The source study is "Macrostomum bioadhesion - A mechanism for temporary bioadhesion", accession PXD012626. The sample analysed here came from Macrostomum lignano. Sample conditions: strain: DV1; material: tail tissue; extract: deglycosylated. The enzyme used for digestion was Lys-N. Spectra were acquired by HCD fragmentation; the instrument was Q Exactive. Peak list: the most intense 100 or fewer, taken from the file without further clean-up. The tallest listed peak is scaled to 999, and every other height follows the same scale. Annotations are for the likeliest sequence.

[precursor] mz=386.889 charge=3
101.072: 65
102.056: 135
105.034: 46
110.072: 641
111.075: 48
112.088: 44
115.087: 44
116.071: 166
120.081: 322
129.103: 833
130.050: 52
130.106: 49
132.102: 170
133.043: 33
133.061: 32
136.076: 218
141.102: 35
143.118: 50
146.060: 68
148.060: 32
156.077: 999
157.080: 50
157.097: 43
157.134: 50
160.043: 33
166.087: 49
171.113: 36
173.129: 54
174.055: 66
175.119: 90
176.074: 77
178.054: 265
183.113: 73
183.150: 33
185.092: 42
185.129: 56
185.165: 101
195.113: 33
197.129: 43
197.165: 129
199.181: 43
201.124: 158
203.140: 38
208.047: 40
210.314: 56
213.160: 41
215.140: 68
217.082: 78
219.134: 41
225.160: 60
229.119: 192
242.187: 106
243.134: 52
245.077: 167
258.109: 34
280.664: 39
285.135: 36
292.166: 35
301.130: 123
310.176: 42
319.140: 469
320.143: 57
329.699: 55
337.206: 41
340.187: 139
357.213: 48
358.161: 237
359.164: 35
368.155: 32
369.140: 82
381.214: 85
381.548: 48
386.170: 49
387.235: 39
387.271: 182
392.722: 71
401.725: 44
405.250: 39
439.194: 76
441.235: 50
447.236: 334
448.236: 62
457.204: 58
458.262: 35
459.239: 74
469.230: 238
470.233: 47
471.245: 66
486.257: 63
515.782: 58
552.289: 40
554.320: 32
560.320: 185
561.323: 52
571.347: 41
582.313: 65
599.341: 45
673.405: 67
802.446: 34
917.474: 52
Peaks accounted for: 156.08 [y1 +H], 319.14 [y2 +Y], 447.24 [y3 +K], 560.32 [y4 +I], 280.66 [y4 2+], 673.41 [y5 +L], 337.21 [y5 2+], 802.45 [y6 +E], 401.73 [y6 2+], 917.47 [y7 +D], 459.24 [y7 2+], 515.78 [y8 2+ +L], 242.19 [b2 +KL], 357.21 [b3 +D], 486.26 [b4 +E], 599.34 [b5 +L], 301.13 [y2-H2O], 392.72 [y6-H2O 2+], 225.16 [b2-NH3], 340.19 [b3-NH3], 469.23 [b4-NH3], 582.31 [b5-NH3], 458.26 [a4], 571.35 [a5], 381.21 [parent-NH3 3+], 201.12 [int LD-CO], 215.14 [int EL-CO], 217.08 [int DE-CO], 229.12 [int LD], 243.13 [int EL], 245.08 [int DE], 292.17 [int KY], 358.16 [int LDE], 405.25 [int IKY], 471.25 [int LDEL], 102.06 [immonium E], 110.07 [immonium H], 136.08 [immonium Y], 111.08 [immonium H isotope], 157.08 [y1 isotope], 320.14 [y2 isotope], 359.16 [int LDE isotope], 381.55 [parent-NH3 3+ isotope], 448.24 [y3 isotope], 470.23 [b4-NH3 isotope], 561.32 [y4 isotope]
Top hit: KLDELIKYH - 99%
Modified residues: none; Calculated monoisotopic mass: 1157.6445 Da; Matched intensity: 58%; Bonds covered: 8 of 8; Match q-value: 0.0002; Neutral mass: 1157.645 Da; Stretches of unproven order: none